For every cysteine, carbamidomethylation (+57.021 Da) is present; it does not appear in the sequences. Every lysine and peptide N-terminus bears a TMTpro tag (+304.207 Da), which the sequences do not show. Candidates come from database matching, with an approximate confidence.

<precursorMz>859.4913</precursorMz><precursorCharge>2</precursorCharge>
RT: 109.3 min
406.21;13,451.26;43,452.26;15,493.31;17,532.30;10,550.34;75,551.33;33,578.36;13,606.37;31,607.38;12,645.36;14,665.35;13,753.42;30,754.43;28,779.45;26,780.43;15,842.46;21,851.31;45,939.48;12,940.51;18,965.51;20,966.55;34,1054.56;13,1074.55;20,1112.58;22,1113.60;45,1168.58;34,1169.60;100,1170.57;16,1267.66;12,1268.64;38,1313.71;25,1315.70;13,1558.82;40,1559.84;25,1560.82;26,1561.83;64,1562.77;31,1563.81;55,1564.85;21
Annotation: 451.26 is y1 +K; 550.34 is y2 +V; 665.35 is y3 +D; 779.45 is y4 +N; 965.51 is y5 +W; 1112.58 is y6 +F; 406.21 is b1 +T; 493.31 is b2 +S; 606.37 is b3 +I; 753.42 is b4 +F; 939.48 is b5 +W; 1168.58 is b7 +ND; 1267.66 is b8 +V; 532.30 is y2-H2O; 578.36 is a3; 851.31 is parent-NH3 2+; 452.26 is y1 isotope; 551.33 is y2 isotope; 607.38 is b3 isotope; 780.43 is y4 isotope
Ranked matches:
  TSIFWNDVK (very high, 99%)
PTMs: only the fixed ones; Formula: C68[13C]14H126N14[15N]4O21; Bonds covered: 8 of 8; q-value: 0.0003; From protein: Eukaryotic translation initiation factor 3 subunit B (EIF3B, P55884); Residues: 316-324

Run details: Taxon: Homo sapiens. Sample conditions: strain: HEK293; material: streptavidin pulldown of cell lysate; extract: biotinylated proteins (BASU proximity labelling, streptavidin enrichment); mixed conditions: ZIKV sfRNA-BoxB or control RNA motif, Zika virus or mock infection. The enzyme used for digestion was trypsin. The mass spectrometer used was Q Exactive HF, with CID as the fragmentation method. Fragment tolerance: 0.5 m/z.